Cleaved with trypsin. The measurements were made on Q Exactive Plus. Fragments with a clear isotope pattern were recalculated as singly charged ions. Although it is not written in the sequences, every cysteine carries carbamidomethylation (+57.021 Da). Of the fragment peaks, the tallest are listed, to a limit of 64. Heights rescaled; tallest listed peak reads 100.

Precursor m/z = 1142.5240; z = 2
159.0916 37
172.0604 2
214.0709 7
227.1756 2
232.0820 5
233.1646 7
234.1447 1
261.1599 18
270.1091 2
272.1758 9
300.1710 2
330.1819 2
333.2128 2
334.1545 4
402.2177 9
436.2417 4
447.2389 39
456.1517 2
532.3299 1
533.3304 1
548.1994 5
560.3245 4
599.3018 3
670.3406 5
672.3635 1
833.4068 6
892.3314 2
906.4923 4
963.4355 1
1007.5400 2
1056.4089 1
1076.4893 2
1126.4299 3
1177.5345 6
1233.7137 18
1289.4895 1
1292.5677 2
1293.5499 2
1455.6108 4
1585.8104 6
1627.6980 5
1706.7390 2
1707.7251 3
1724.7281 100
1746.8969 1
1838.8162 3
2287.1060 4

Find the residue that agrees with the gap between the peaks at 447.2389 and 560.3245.
Peak-to-peak difference 113.0856; matches leucine or isoleucine (L/I), residue mass 113.0841.

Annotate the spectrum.
234.1447 -> y2 +SK, 436.2417 -> y4 +TT, 599.3018 -> y5 +Y, 670.3406 -> y6 +A, 833.4068 -> y7 +Y, 1076.4893 -> y9 +NE, 1177.5345 -> y10 +T, 1292.5677 -> y11 +D, 1455.6108 -> y12 +Y, 1627.6980 -> y14 +GD, 1724.7281 -> y15 +P, 261.1599 -> b2 +IF, 447.2389 -> b3 +W, 560.3245 -> b4 +I, 1706.7390 -> y15-H2O, 1707.7251 -> y15-NH3, 233.1646 -> a2, 532.3299 -> a4, 270.1091 -> int PGD, 272.1758 -> int WI-CO, 300.1710 -> int WI, 334.1545 -> int FW, 548.1994 -> int PGDYD, 159.0916 -> imm(W)

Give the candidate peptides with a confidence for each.
IFWIPGDYDTNEYAYTTSK, 99%

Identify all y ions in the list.
y2, y4, y5, y6, y7, y9, y10, y11, y12, y14 and y15.